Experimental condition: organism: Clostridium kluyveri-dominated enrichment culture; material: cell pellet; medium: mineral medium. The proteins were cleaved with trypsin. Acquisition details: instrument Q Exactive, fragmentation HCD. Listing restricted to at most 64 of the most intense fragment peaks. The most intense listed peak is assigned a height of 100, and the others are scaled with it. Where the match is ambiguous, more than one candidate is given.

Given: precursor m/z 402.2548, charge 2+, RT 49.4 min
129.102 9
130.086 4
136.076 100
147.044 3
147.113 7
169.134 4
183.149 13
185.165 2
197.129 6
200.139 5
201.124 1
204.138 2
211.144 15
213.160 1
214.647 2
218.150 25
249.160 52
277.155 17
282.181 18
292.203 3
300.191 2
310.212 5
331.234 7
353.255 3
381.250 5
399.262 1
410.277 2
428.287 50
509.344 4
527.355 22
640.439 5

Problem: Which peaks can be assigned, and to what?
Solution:
y1	147.113
y2	218.150
y3	331.234
y4	428.287
y4^2	214.647
y5	527.355
y6	640.439
b2	277.155
y1-H2O	129.102
y1-NH3	130.086
y2-H2O	200.139
y2-NH3	201.124
y4-H2O	410.277
a2	249.160
int VP-CO	169.134
int PL-CO	183.149
int LV-CO	185.165
int VP	197.129
int PL	211.144
int LV	213.160
int PLA	282.181
int LVP	310.212
int VPLA	381.250
imm Y	136.076

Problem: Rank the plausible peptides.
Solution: YLVPLAK
Certainty: 99%

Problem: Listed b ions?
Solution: b2.

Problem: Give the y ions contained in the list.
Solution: y1, y2, y3, y4, y5 and y6.